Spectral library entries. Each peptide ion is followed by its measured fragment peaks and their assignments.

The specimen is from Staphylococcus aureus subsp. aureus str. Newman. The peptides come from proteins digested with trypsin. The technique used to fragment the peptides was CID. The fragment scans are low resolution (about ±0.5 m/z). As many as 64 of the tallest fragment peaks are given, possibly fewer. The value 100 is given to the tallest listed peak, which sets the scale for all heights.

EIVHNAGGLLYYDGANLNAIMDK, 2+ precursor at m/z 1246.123
393.2 9 y3
479.5 9 b4
575.3 9
646.3 13 b6-H2O
665.4 8
691.6 19 y6
721.6 9 b7
873.4 10 b9-H2O
874.6 17 b9-NH3
891.6 22 b9
901.6 8 y8-NH3
918.8 21
949.5 9
976.5 15
984.8 9
986.7 11 b10-H2O
987.7 18 b10-NH3
990.6 8
993.5 13
1004.7 40 b10
1005.6 20 b10 iso1
1046.6 91 y10
1047.7 39 y10 iso1
1066.9 12
1067.6 9
1076.0 43 y20^2
1125.5 25 y21^2
1149.7 21 b11-H2O
1161.7 35 y11
1162.7 13 y11 iso1
1167.7 54 b11
1168.8 17 b11 iso1
1173.6 10
1228.7 100
1229.6 12
1312.9 12
1324.7 55 y12
1325.8 44 y12 iso1
1330.7 12 b12
1331.9 10
1427.8 29 b13-H2O
1428.7 23 b13-H2O iso1
1445.8 62 b13
1446.8 45 b13 iso1
1470.7 10 y13-NH3
1487.8 78 y13
1488.8 53 y13 iso1
1556.5 13
1573.8 16 b15
1600.8 51 y14
1601.9 39 y14 iso1
1669.8 11
1688.9 11
1694.9 8
1713.8 10
1783.1 11
1800.9 15 b17
1827.9 29 y17
1829.0 34 y17 iso1
1899.1 28 y18
1900.0 18 y18 iso1
1916.2 12
1986.2 8 b19
1986.9 9
Match confidence: very strong